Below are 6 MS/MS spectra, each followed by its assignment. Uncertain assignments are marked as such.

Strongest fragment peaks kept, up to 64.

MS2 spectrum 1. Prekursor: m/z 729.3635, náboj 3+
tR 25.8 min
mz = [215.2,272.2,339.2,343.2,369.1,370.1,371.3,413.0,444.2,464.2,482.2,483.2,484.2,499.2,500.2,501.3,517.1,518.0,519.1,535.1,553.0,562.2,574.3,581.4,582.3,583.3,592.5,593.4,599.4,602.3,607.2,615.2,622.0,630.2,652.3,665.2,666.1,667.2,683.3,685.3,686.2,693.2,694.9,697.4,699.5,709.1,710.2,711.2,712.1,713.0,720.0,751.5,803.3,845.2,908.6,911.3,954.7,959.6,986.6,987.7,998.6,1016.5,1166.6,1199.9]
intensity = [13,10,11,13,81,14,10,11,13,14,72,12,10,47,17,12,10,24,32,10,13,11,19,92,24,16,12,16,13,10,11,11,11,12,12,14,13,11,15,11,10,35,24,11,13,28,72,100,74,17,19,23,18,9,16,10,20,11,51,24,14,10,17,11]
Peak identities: y13(2+) = 711.2 | y5 = 581.4 | y3 = 369.1 | y4 = 482.2 | y18(2+) = 986.6 | y5 isotope = 582.3 | y7 = 751.5 | b15(2+) = 803.3 | y16(2+) = 908.6 | y3 isotope = 370.1 | b2 = 215.2 | y4 isotope = 483.2 | y2 or b3 = 272.2
Call: TIGVMTM(diox)VHGDNM(ox)GLVLPPR [low]; else TIGVM(ox)TM(diox)VHGDNMGLVLPPR [very low]
Too few site-determining ions to place the modification firmly.
Precursor neutral mass: 2185.069 Da

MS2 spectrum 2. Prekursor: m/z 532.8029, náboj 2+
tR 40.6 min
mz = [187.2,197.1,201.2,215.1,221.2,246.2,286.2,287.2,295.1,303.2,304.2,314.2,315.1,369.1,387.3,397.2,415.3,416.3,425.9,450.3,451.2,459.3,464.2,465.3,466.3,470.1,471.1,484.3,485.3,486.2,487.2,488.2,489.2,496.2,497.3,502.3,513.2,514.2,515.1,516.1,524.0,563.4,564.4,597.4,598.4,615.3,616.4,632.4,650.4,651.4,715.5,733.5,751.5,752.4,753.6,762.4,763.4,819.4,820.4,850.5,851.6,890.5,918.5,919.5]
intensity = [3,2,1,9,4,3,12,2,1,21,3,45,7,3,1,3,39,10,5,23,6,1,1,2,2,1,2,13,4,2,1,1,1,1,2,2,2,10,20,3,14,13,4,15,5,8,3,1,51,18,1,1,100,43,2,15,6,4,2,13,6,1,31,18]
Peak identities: y7 = 751.5 | y6 = 650.4 | b3 = 314.2 | y7 isotope = 752.4 | b4 = 415.3 | b9 = 918.5 | y4 = 450.3 | y3 = 303.2 | b9 isotope = 919.5 | y6 isotope = 651.4 | b6-18 = 597.4 | b7 = 762.4 | precursor-18(2+) = 524.0 | y5 = 563.4 | y8 = 850.5 | b5-18 = 484.3 | a3 or y3-17 = 286.2 | b4 isotope = 416.3 | b2 = 215.1 | b6 = 615.3 | b7 isotope = 763.4 | y8 isotope = 851.6 | y4 isotope = 451.2 | y8(2+) = 425.9 | b8 = 819.4 | y5 isotope = 564.4 | b4-18 = 397.2 | a2 = 187.2 | b6 isotope = 616.4 | y2 = 246.2 | b2-18 = 197.1 | b5 = 502.3 | b8 isotope = 820.4
Call: (fo)-SVVTSIFGVK [high]
PTMs: formylation on the N-terminus
Intensity explained: 86%
Precursor neutral mass: 1063.591 Da

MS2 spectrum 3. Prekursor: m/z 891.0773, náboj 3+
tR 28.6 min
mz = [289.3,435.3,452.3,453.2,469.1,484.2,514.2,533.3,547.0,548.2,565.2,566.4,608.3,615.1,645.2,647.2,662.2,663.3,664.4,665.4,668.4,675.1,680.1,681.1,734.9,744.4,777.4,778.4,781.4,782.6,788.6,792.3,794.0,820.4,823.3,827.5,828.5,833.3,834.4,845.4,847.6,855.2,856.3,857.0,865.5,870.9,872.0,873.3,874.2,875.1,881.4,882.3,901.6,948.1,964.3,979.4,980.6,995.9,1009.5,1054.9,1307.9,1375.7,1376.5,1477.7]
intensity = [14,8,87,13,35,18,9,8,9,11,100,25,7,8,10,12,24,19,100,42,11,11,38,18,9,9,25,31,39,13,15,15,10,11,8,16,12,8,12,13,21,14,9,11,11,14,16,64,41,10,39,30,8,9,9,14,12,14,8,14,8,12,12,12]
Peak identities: y5 = 664.4 | y4 = 565.2 | y3 = 452.3 | y5 isotope = 665.4 | b7 = 781.4 | y6 = 777.4 | y4 isotope = 566.4 | b4 = 484.2 | b18-17(2+) or b18-18(2+) = 995.9 | y8 = 979.4 | y3 isotope = 453.2 | b12 = 1375.7 | b12 isotope = 1376.5 | b6 = 668.4 | b17(2+) = 948.1 | b9 = 1009.5
Call: ERPTPSLNNNC(triox)TTSEDSLVLYNR [moderate]
Precursor neutral mass: 2670.210 Da

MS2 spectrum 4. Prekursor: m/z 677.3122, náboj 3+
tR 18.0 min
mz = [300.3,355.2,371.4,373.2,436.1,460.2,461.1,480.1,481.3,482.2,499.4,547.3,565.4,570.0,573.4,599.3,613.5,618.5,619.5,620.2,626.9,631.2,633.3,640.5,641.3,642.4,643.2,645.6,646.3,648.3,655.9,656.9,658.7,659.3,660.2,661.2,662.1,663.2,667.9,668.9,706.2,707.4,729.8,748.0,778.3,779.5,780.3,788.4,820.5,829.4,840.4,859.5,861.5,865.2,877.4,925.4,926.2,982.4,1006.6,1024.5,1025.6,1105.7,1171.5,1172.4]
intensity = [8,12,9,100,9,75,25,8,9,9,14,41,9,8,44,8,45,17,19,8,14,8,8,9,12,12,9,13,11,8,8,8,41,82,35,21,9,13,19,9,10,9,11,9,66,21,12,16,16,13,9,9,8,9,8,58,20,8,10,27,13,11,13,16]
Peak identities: y3 = 373.2 | y4 or b4 = 460.2 | y7 = 778.3 | b5 = 573.4 | y5 = 547.3 | y7 isotope = 779.5 | b15-18(2+) = 820.5 | b7 = 788.4 | b11(2+) = 626.9 | y10 = 1171.5 | b15(2+) = 829.4 | b6-18 = 642.4 | y3-18 = 355.2 | b8 = 859.5
Call: M(ox)RGVLSQAMVM(diox)C(cam)ASSPEK [low]; else M(ox)RGVLSQAM(diox)VMC(cam)ASSPEK [very low]; else MRGVLSQAM(diox)VM(ox)C(cam)ASSPEK [very low]
Too few site-determining ions to place the modification firmly.
Precursor neutral mass: 2028.915 Da

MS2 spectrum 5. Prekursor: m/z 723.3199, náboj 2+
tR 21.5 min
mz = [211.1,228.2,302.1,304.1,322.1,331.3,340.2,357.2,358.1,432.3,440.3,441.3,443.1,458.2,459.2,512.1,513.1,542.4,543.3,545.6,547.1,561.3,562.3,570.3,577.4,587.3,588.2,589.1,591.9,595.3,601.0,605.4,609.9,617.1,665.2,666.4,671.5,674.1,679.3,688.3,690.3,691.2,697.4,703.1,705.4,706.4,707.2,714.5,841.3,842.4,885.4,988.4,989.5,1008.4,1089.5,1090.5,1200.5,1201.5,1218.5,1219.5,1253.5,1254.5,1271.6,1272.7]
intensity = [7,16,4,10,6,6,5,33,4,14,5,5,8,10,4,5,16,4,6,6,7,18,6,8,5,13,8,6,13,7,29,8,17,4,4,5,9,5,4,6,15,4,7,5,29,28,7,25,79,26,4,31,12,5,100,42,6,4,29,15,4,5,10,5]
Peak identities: y8 = 1089.5 | y6 = 841.3 | y8 isotope = 1090.5 | b3 = 357.2 | y7 = 988.4 | y9-18(2+) = 601.0 | y9 = 1218.5 | y6 isotope = 842.4 | precursor-18(2+) = 714.5 | y4 = 561.3 | y9(2+) = 609.9 | b2 = 228.2 | y5 = 690.3 | y9 isotope = 1219.5 | y3 = 432.3 | b5-18 = 587.3 | y7 isotope = 989.5 | b4 = 458.2 | b10 = 1271.6 | b5 = 605.4 | b2-17 = 211.1 | y2 = 331.3 | y9-18 = 1200.5 | y4 isotope = 562.3 | y4-18 = 543.3 | b10 isotope = 1272.7 | b3-17 = 340.2 | b10-17 = 1254.5 | b4-17 = 441.3 | y10(2+) = 666.4 | b4-18 = 440.3 | y5 isotope = 691.2 | b10-18 = 1253.5 | b4 isotope = 459.2 | b7 = 885.4 | b3 isotope = 358.1
Call: NLETFC(triox)EETRR [high]
PTMs: trioxidation on C6
Intensity explained: 73%
Precursor neutral mass: 1444.625 Da

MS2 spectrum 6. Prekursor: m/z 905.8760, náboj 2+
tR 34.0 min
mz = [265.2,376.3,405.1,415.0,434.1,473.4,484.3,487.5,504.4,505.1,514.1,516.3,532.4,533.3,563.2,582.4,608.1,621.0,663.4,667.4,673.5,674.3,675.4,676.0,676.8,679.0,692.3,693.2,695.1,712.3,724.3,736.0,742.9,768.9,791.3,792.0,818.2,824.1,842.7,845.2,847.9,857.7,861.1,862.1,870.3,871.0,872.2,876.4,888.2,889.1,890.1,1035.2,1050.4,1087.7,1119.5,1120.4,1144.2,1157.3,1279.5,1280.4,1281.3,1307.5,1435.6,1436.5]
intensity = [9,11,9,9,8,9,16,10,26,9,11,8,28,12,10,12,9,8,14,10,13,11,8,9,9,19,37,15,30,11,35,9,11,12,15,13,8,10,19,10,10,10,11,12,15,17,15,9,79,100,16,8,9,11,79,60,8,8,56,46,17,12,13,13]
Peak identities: y9 = 1119.5 | y9 isotope = 1120.4 | y10 = 1279.5 | y10 isotope = 1280.4 | b6 = 692.3 | y6 = 724.3 | b5 = 532.4 | y4 or a5 = 504.4 | b6 isotope = 693.2 | b12 = 1436.5 | y12 = 1435.6 | b11 = 1307.5 | b5 isotope = 533.3 | b3 = 376.3 | y5 = 667.4
Call: FVEGVC(cam)PFC(triox)GYEEAR [high]
PTMs: carbamidomethylation on C6 and trioxidation on C9
Intensity explained: 39%
Precursor neutral mass: 1809.737 Da

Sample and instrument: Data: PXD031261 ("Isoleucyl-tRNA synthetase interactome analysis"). This sample is of Homo sapiens origin. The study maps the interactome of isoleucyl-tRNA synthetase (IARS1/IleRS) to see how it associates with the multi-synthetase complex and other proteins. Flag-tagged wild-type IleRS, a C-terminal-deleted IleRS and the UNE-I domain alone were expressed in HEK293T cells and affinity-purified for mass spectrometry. Experimental condition: strain: HEK293T; material: cells; extract: anti-Flag affinity purification eluate, in-gel tryptic digest. The digesting enzyme was trypsin. The peptide ions were fragmented by CID; the mass spectrometer was Orbitrap Fusion Lumos. The fragment scans are low resolution (about ±0.5 m/z).